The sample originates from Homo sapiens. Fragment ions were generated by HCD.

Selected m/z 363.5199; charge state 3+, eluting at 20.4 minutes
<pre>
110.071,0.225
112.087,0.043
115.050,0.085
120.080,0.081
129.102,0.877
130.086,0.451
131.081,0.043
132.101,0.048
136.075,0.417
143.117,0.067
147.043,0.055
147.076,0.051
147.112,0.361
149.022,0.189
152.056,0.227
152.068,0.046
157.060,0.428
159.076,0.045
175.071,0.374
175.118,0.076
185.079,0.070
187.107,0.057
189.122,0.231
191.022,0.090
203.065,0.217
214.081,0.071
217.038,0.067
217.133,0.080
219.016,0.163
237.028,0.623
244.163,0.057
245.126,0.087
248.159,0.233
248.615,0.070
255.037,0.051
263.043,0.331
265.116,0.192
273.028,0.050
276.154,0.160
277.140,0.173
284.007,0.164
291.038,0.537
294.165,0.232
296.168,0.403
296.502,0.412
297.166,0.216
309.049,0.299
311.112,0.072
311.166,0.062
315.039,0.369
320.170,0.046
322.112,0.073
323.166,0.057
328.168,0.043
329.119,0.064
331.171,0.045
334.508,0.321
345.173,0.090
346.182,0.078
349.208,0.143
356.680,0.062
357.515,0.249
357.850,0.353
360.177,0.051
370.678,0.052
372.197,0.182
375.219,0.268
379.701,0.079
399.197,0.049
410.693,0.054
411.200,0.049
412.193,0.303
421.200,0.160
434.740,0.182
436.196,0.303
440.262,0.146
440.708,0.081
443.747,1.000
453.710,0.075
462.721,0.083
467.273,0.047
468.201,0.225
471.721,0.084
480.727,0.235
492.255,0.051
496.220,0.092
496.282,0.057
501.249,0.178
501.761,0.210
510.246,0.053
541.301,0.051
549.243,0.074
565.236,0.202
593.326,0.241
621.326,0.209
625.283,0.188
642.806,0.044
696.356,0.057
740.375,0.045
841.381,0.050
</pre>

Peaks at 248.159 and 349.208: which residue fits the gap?
That is a gap of 101.049, so it matches threonine (T) (residue mass 101.048).

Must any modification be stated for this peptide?
No, none to report.

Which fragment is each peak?
110.07	immonium H
112.09	immonium R-NH3
120.08	immonium F
129.10	y1-H2O
130.09	y1-NH3
147.11	y1
175.07	a2
203.07	b2
248.16	y2
248.62	b4(2+)
296.17	y7(3+)
296.50	y7(3+) M+1
297.17	y5(2+)
322.11	b3-H2O
334.51	y8(3+)
349.21	y3
357.52	precursor-H2O(3+)
370.68	b6(2+)
375.22	y6(2+)
412.19	b7-H2O(2+)
421.20	b7(2+)
434.74	y7-H2O(2+)
443.75	y7(2+)
462.72	b8-H2O(2+)
471.72	b8(2+)
492.26	y8-H2O(2+)
496.22	b4
593.33	y5
841.38	b7

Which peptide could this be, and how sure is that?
{"SDHRPFTTK": "very high"}